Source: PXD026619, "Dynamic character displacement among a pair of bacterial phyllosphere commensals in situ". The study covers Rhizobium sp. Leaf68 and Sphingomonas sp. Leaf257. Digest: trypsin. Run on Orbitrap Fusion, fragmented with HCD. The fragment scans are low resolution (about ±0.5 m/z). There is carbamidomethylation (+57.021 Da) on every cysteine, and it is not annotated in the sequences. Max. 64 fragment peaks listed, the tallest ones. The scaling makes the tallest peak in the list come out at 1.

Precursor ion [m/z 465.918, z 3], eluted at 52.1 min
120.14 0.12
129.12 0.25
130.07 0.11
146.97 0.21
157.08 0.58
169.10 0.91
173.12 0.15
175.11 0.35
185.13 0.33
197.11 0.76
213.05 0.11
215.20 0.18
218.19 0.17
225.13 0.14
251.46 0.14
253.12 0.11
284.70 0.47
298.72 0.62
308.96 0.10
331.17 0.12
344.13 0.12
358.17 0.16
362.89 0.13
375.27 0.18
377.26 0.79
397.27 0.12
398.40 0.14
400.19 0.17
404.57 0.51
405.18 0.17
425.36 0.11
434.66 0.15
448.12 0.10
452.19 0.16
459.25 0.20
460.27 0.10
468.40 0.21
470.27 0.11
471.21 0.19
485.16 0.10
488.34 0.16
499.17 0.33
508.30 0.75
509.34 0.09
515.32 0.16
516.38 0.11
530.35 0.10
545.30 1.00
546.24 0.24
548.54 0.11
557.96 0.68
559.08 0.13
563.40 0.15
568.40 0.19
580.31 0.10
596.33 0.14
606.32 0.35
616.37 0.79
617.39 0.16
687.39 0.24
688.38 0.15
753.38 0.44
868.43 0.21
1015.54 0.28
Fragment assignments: 545.30 is y5+, 377.26 is y7++, 616.37 is y6+, 508.30 is y9++, 557.96 is y10++, 157.08 is a2+ or y1-H2O+, 404.57 is y11+++, 753.38 is y7+, 606.32 is y11++, 175.11 is y1+, 185.13 is b2+, 1015.54 is y9+, 546.24 is y5+ isotope, 868.43 is y8+, 471.21 is y4-NH3+, 375.27 is y3+, 617.39 is y6+ isotope, 358.17 is y3-NH3+, 488.34 is y4+, 434.66 is y8++, 120.14 is imm F, 470.27 is y4-H2O+, 308.96 is y6++
Match: LAPVFDHAGIAER (very strong)
Modified residues: none
Bond coverage: 10 of 12
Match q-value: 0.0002
Order taken from the database: L1-A2, A11-E12